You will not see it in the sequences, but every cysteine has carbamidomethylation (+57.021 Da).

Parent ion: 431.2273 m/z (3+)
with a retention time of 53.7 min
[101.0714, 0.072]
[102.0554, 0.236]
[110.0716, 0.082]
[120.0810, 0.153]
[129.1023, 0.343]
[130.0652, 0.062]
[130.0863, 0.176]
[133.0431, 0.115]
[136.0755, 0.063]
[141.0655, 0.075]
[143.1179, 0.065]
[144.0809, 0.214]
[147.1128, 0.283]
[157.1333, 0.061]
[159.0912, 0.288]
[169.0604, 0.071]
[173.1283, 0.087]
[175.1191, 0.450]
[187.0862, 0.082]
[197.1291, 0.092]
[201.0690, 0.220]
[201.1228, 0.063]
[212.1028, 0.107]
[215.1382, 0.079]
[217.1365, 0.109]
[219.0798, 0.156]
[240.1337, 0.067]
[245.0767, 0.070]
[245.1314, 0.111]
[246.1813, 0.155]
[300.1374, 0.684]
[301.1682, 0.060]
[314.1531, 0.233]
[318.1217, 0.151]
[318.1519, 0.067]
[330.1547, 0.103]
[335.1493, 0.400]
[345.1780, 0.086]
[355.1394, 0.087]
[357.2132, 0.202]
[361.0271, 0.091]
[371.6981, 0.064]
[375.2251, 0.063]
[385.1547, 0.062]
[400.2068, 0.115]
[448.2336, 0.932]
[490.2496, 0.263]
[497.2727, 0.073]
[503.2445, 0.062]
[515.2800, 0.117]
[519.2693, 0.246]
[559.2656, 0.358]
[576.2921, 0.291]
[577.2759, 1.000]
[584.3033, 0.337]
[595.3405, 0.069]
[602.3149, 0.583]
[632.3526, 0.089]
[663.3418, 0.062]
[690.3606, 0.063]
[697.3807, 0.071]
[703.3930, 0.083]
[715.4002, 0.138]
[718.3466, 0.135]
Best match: KEVTGSIQ(+0.98)LCR (prob. 99%)
Modified residues: deamidation on Q8; Intensity explained: 46%; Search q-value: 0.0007; Organism: Mus musculus; Precursor neutral mass: 1290.660 Da; Stretches of unproven order: K1-V3, T4-G5
Fragment ions:
  102.0554 E immonium
  133.0431 C(cam) immonium
  175.1191 y1+
  240.1337 b2-H2O+
  318.1217 y2-NH3+
  335.1493 y2+
  345.1780 VTGS internal
  357.2132 b3+
  448.2336 y3+
  497.2727 b5-H2O+
  515.2800 b5+
  559.2656 y4-H2O+
  577.2759 y4+
  584.3033 b6-H2O+
  602.3149 b6+
  690.3606 y5+
  715.4002 b7+

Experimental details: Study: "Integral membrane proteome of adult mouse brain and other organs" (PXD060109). Taxon: Mus musculus. Experimental condition: genotype: wild type; material: skeletal muscle; extract: integral membrane fraction (carbonate-extracted); time: adult. Enzyme used for proteolysis: trypsin.